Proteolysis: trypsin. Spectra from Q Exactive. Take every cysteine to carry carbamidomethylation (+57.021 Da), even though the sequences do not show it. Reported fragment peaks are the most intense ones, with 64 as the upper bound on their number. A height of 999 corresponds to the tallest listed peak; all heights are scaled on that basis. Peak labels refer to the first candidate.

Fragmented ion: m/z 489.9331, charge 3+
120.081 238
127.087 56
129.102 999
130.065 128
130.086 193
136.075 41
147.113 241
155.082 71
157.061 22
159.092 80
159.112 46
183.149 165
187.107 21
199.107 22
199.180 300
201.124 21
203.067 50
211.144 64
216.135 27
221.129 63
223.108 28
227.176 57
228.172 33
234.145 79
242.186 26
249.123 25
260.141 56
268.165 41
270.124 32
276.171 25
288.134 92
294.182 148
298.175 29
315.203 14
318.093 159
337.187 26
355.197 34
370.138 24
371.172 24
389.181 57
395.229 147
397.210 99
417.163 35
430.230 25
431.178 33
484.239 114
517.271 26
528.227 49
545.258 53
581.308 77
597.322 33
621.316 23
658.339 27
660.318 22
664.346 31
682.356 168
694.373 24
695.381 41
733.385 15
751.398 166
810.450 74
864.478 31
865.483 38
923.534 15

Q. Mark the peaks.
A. y_1 +K (147.11), y_2 +F (294.18), y_3 +T (395.23), y_4 +W (581.31), y_5 +T (682.36), y_6 +K (810.45), y_7 +L (923.53), b_2 +KV (228.17), b_3 +S (315.20), b_4 +D (430.23), b_5 +D (545.26), b_6 +L (658.34), y_1-18 (129.10), y_1-17 (130.09), y_2-18 (276.17), y_5-18 (664.35), b_2-17 (211.14), b_3-17 (298.18), b_5-17 (528.23), internal SDD (318.09), internal TWT-18 (371.17), internal TWT (389.18), internal VSDD (417.16), internal SDDL (431.18), F immonium (120.08), W immonium (159.09)

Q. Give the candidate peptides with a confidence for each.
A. KVSDDLKTWTFK (very strong, 99%)
Apparently also in the isolation window: ILGPLSYSK/2 at m/z 489.29, with b_2 (227.18), y_2 (234.15), y_3 (397.21), y_4 (484.24), y_5 (597.32), y_6 (694.37), y_7 (751.40), y_8 (864.48)